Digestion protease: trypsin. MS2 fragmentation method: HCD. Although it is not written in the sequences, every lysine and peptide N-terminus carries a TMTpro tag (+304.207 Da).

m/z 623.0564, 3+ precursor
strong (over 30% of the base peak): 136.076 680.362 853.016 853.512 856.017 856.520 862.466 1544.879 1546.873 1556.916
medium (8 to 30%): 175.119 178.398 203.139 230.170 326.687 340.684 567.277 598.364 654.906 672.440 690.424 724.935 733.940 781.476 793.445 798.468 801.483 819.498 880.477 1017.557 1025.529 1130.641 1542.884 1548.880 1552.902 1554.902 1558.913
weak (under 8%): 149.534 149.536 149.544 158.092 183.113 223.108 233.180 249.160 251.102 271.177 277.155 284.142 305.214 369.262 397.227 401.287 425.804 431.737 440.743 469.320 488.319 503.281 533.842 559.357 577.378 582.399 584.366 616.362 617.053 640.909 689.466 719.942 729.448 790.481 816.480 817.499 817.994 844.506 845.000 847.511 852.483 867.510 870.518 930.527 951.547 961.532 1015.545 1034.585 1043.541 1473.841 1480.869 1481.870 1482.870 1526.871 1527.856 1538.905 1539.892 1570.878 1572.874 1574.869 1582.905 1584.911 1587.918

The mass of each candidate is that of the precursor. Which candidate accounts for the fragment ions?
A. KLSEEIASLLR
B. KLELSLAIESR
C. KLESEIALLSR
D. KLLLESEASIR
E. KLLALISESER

A, which is KLSEEIASLLR. Looking at matched b and y ions, we get 18 for A, 5 for B, 13 for C, 6 for D and 5 for E.

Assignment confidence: 99%
Assigned peaks:
| m/z | ion |
|---|---|
| 158.092 | y1-NH3 |
| 175.119 | y1 |
| 271.177 | y2-NH3 |
| 305.214 | tag ion |
| 369.262 | b1(2+) |
| 401.287 | y3 |
| 425.804 | b2(2+) |
| 469.320 | b3(2+) |
| 488.319 | y4 |
| 533.842 | b4(2+) |
| 559.357 | y5 |
| 598.364 | b5(2+) |
| 617.053 | parent-H2O(3+) |
| 654.906 | b6(2+) |
| 672.440 | y6 |
| 690.424 | b7(2+) |
| 724.935 | b8-H2O(2+) |
| 733.940 | b8(2+) |
| 781.476 | b9-H2O(2+) |
| 790.481 | b9(2+) |
| 801.483 | y7 |
| 930.527 | y8 |
| 1017.557 | y9 |
| 1130.641 | y10 |